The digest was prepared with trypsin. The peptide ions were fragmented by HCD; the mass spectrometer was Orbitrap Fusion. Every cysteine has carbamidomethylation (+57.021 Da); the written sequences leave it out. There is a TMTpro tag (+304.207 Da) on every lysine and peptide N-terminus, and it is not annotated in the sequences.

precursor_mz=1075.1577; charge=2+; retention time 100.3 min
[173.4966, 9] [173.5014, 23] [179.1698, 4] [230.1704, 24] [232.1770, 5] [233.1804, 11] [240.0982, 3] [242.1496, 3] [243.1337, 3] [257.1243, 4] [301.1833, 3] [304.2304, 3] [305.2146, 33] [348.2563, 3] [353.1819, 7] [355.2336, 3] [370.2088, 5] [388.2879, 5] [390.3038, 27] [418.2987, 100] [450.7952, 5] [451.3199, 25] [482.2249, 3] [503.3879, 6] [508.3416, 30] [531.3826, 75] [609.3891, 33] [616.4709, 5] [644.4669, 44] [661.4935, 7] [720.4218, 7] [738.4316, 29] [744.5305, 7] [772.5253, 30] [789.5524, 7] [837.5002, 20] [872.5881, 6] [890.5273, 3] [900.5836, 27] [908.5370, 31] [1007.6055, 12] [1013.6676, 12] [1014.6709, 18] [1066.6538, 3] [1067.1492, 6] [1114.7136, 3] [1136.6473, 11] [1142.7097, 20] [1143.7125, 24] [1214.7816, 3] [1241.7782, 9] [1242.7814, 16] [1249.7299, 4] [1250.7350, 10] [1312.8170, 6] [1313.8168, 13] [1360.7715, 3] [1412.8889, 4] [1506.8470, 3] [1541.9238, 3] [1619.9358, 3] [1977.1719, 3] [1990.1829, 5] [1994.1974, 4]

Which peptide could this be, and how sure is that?
LLLQQLEVAVETGK
P(correct): 0.99

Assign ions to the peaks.
418.2987 [b1]; 531.3826 [b2]; 644.4669 [b3]; 609.3891 [y3]; 305.2146 [intact tag]; 908.5370 [y6]; 508.3416 [y2]; 772.5253 [b4]; 738.4316 [y4]; 390.3038 [a1]; 900.5836 [b5]; 451.3199 [y1]; 1143.7125 [b7 M+1]; 1142.7097 [b7]; 837.5002 [y5]; 1007.6055 [y7]; 1013.6676 [b6]; 1136.6473 [y8]; 1241.7782 [b8]; 744.5305 [a4]; 720.4218 [y4-H2O]; 1067.1492 [parent-NH3^2+ M+1]; 503.3879 [a2]; 1312.8170 [b9]; 872.5881 [a5]; 616.4709 [a3]; 370.2088 [internal LQQ]; 1249.7299 [y9]; 257.1243 [internal QQ]; 243.1337 [internal LE]; 1114.7136 [a7]; 242.1496 [internal LQ]; 355.2336 [internal LLQ]; 1066.6538 [parent-NH3^2+]; 1360.7715 [y10-NH3]; 890.5273 [y6-H2O]